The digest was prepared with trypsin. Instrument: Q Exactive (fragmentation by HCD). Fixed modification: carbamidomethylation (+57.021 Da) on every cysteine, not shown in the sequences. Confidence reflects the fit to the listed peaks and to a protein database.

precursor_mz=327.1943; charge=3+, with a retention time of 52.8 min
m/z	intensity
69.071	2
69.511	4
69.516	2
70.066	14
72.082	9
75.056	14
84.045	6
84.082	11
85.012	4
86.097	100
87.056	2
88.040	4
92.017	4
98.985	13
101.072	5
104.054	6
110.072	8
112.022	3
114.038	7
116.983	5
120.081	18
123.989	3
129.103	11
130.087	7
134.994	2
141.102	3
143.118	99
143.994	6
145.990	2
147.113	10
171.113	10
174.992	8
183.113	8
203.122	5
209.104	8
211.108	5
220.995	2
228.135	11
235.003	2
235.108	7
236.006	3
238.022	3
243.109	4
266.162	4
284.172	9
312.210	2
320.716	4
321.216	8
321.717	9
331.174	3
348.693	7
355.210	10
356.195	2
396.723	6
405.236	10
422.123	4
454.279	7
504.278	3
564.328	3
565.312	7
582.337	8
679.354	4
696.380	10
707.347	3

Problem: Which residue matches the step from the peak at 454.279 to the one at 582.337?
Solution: The observed gap, 128.058, agrees with the residue mass of glutamine (Q), 128.059.

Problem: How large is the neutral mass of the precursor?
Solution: Applying (m/z − 1.00728) × 3 yields 978.561 Da.

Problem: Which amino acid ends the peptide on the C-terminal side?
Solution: K, lysine.

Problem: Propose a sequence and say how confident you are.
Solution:
1. GILNQVAHK (prob. 99%)

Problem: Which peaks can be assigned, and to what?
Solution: 72.082 is V immonium | 84.045 is Q-NH3 immonium | 84.082 is K-NH3 immonium | 86.097 is L/I immonium | 87.056 is N immonium | 101.072 is Q immonium | 110.072 is H immonium | 129.103 is y1-H2O+ | 130.087 is y1-NH3+ | 143.118 is a2+ | 147.113 is y1+ | 171.113 is b2+ | 209.104 is internal AH | 228.135 is internal LN | 243.109 is internal NQ | 266.162 is y2-H2O+ | 284.172 is y2+ | 348.693 is y6++ | 355.210 is y3+ | 356.195 is internal LNQ | 396.723 is y7-NH3++ | 405.236 is y7++ | 454.279 is y4+ | 565.312 is y5-NH3+ | 582.337 is y5+ | 679.354 is y6-NH3+ | 696.380 is y6+

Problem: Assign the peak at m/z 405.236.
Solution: The peak at m/z 405.236 comes from y7++, that is, the last 7 residues (LNQVAHK), charge 2+.

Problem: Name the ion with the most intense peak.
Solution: m/z 86.097 is identified as L/I immonium, representing the immonium ion of leucine or isoleucine.

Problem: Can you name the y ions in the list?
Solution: y1, y2, y3, y4, y5, y6 and y7.

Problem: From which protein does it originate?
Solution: Large ribosomal subunit protein uL16m (Mrpl16, Q99N93), residues 174 to 182.